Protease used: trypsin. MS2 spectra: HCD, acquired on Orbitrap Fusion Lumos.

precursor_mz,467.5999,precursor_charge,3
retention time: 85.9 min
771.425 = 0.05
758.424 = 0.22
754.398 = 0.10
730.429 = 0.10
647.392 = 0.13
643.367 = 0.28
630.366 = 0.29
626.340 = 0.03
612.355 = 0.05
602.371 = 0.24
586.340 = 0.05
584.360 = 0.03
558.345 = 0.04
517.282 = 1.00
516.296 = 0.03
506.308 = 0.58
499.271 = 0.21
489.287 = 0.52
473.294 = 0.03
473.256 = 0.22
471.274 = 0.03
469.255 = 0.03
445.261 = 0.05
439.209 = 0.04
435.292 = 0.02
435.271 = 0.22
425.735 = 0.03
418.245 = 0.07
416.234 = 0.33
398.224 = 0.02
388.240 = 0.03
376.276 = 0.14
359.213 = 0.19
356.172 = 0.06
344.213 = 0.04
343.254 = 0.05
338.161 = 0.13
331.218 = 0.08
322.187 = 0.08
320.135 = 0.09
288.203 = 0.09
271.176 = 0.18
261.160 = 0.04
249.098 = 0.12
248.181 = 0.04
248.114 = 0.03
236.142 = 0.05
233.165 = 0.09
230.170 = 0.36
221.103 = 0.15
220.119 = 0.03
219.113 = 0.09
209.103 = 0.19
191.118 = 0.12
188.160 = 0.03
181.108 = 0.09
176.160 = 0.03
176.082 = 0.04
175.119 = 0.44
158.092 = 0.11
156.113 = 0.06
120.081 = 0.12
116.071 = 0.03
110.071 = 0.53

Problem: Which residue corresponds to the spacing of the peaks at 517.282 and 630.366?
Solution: Subtraction gives 113.084, which matches the residue mass of leucine or isoleucine (L/I) (113.084).

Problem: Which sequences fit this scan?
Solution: [+229.1629]-EGTLQHAFLR
Reliability: 0.99

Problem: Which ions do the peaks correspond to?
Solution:
517.282: b3
506.308: y4
110.071: Imm-H
489.287: a3
175.119: y1
230.170: tag ion
416.234: b2
630.366: b4
643.367: y5
602.371: a4
758.424: b5
435.271: y3
499.271: b3-H2O
359.213: b1
209.103: HA internal
271.176: y2-NH3
191.118: AF-CO internal
120.081: Imm-F
158.092: y1-NH3
754.398: y6-NH3
730.429: a5
233.165: FL-CO internal
288.203: y2
219.113: AF internal
181.108: HA-CO internal
331.218: a1
322.187: y5++
418.245: y3-NH3
356.172: HAF internal
612.355: b4-H2O
771.425: y6
261.160: FL internal
388.240: a2
626.340: y5-NH3
469.255: HAFL internal
398.224: b2-H2O

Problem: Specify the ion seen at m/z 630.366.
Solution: The ion observed at m/z 630.366 is b4. It represents the first 4 residues (EGTL), charge 1+.

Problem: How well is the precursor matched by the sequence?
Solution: Compared with the calculated m/z (467.5998), the error amounts to +0.3 ppm.

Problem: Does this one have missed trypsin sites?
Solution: None were missed.